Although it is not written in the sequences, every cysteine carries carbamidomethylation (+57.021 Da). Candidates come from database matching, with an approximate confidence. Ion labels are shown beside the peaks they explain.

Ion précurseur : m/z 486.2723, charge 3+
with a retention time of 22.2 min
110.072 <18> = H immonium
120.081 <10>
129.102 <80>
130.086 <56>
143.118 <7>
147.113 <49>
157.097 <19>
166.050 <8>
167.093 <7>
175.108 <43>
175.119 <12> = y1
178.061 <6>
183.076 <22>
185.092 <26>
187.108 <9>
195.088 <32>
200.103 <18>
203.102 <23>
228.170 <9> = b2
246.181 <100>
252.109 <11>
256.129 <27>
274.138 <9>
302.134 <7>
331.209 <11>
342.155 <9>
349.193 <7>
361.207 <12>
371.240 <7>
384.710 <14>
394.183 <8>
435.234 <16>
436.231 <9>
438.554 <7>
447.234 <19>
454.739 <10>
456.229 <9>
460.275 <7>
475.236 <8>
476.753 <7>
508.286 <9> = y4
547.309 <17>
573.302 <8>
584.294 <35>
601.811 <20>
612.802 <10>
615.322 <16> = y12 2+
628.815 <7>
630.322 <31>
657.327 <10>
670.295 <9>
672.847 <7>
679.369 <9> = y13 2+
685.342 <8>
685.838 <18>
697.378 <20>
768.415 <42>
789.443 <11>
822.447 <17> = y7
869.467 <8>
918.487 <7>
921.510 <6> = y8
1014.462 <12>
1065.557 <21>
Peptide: VKGGGHVSQVYAVR
Estimated probability: 90%
Alternatives: none found
Molecular formula: C64H105N21O18 | Error: +0.3 ppm | Intensity explained: 8% | Bonds covered: 6 of 13 | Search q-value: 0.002 | Protein: 40s ribosomal protein s16 (A0A0F7SWQ1) | Protein's organism: Phaffia rhodozyma | Neutral mass: 1455.795 Da
Probably co-isolated: TTALHNWK/2 at m/z 485.76, with y1 147.113, b2 203.102, b3 274.138, y3 447.234, y4 584.294, y5 697.378, y6 768.415, y7 869.467

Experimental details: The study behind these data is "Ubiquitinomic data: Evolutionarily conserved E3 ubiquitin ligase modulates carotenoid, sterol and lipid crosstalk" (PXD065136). Origin (species): Phaffia rhodozyma. Sample conditions: strain: CBS 6938; genotype: wild type; material: cells; time: 12 h culture; extract: K-ε-GG ubiquitin remnant peptide enrichment. Digestion protease: trypsin. Spectra were recorded on Q Exactive HF-X using HCD fragmentation.